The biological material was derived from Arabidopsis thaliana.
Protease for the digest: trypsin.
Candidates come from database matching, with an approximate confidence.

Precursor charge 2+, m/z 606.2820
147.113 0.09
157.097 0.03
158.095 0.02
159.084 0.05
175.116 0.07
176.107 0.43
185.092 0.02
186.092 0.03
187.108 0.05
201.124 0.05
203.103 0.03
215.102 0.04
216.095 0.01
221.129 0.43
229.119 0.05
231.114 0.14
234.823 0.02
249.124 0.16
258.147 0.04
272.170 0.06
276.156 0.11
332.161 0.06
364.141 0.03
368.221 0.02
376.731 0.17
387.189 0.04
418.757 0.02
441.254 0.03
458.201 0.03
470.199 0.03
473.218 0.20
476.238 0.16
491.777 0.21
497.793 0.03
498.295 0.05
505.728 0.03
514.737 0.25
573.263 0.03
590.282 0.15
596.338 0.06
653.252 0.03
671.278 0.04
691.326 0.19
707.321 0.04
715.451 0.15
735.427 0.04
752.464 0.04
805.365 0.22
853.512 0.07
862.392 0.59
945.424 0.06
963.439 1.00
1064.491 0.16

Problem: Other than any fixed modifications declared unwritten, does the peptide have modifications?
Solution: The answer is no.

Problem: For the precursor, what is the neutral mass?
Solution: With 1.00728 as the proton mass, (m/z − 1.00728) × 2 = 1210.549 Da.

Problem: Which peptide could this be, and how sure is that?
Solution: FTTGNTNAEEK
Reliability: 0.99

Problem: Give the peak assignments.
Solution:
147.113 → y1
185.092 → int. TT-18
203.103 → int. TT
221.129 → a2
231.114 → b2-18
249.124 → b2
258.147 → y2-18
276.156 → y2
332.161 → b3-18
387.189 → y3-18
473.218 → y9-18^2+
476.238 → y4
590.282 → y5
691.326 → y6
805.365 → y7
862.392 → y8
945.424 → y9-18
963.439 → y9
1064.491 → y10

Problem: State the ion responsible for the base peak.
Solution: The identity of the m/z 963.439 peak is y9: the last 9 residues (TGNTNAEEK), charge 1+.